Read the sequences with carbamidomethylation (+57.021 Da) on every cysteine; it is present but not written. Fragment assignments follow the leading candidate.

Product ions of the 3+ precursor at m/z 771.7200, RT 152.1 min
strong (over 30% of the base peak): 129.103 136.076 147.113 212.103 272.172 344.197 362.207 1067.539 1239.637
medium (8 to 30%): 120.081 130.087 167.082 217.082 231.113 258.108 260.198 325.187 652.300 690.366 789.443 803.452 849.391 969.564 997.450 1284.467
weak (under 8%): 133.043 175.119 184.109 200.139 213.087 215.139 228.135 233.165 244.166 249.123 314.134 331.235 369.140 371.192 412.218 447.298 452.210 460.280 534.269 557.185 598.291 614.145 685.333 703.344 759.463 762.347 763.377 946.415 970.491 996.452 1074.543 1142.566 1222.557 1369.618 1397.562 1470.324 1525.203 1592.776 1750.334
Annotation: 129.103 y1-H2O, 130.087 y1-NH3, 136.076 imm Y, 147.113 y1, 184.109 a2, 212.103 b2, 260.198 y2, 325.187 b3, 331.235 y3, 371.192 int QEL, 412.218 b4, 460.280 y4, 685.333 b6-H2O, 690.366 y6, 703.344 b6, 803.452 y7, 1142.566 y10, 1239.637 y11, 1592.776 y14-NH3
Top candidate: PNISYQQELPDSHLTEEALK isolated at M+1
Certainty: good, 90%
Molecular formula: C101H158N26O36; Protein match: Centrosome-associated protein ALMS1 (ALMS1, Q8TCU4); Position in protein: 1765-1784; Species: Homo sapiens

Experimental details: Origin (species): Homo sapiens. Sample conditions: strain: HEK293T; material: cells; method: Q Exactive, data-dependent MS/MS. Digested with trypsin. Note that fragmentation was by HCD.